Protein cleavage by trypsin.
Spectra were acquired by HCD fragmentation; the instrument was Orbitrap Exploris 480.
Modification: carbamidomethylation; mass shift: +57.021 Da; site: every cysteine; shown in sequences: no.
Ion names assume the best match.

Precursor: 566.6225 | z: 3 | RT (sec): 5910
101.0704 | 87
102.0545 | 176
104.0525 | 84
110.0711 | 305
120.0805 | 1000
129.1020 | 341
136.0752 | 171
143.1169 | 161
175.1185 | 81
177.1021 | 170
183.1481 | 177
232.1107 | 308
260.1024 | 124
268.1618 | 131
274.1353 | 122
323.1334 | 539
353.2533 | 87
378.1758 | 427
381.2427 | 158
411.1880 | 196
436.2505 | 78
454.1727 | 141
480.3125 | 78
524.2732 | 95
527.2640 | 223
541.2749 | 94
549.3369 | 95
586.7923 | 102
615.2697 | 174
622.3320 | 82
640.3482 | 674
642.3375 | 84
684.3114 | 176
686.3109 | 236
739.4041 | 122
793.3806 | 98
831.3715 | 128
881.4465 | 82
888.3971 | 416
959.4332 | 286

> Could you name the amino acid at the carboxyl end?
That is glycine (G).

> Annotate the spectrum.
274.1353  y3
411.1880  y4
524.2732  y5
684.3114  y6
831.3715  y7
888.3971  y8
959.4332  y9
260.1024  b2
527.2640  b5
640.3482  b6
739.4041  b7
622.3320  b6-H2O
232.1107  a2
268.1618  PIG internal
381.2427  PIGL internal
480.3125  PIGLV internal
110.0711  Imm-H
120.0805  Imm-F

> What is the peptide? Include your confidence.
CVPIGLVAGFCIHPTG
How sure: confident, 99%
Other candidates: nothing close

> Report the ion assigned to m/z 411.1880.
m/z: 411.1880 | Ion: y4 | Description: the last 4 residues (HPTG), charge 1+

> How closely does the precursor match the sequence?
The m/z should be 566.6216 in theory, so the error is +1.6 ppm.

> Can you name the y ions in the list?
y3, y4, y5, y6, y7, y8 and y9.

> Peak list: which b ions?
b2, b5, b6 and b7.